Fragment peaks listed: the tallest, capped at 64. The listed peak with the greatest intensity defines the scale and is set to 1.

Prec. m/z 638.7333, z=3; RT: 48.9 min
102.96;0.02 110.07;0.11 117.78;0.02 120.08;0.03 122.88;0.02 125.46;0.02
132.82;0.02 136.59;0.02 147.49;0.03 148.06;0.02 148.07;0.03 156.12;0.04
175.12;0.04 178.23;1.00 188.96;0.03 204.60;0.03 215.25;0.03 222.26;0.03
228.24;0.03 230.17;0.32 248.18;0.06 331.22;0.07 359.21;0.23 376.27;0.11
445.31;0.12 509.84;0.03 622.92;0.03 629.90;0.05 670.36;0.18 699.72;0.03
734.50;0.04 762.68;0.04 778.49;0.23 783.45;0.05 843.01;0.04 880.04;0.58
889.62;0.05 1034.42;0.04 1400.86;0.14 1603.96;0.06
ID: [TMT6plex]-EPVDIIEGVK[TMT6plex]K[TMT6plex] (0.99)
Cleavages seen: 6 of 10
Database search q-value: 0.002
Neutral mass: 1913.178 Da
Order not fixed by the main ion series: P2-D4, G8-K10
Matched peaks: 230.17 tag ion | 331.22 a1 | 359.21 b1 | 376.27 y1 | 445.31 y4++ | 509.84 y5++ | 622.92 y7++ | 670.36 b4 | 778.49 y10++ | 783.45 b5 | 889.62 y4

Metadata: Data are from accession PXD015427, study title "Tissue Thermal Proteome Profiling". The analysed material came from Rattus norvegicus. Thermal proteome profiling is applied to tissues from animals dosed with the histone deacetylase inhibitor panobinostat, and to whole blood, to map proteome-wide thermal stability and organ-specific target and off-target engagement. Samples heated across a temperature range are multiplexed with TMT10 labels, so each run holds several temperature points. Heated tissue or blood lysates processed with modified SP3, trypsin digestion, TMT10 labelling; shotgun LC-MS/MS on Q Exactive and Orbitrap Fusion Lumos. Proteolytic enzyme: trypsin. Fragmentation by HCD.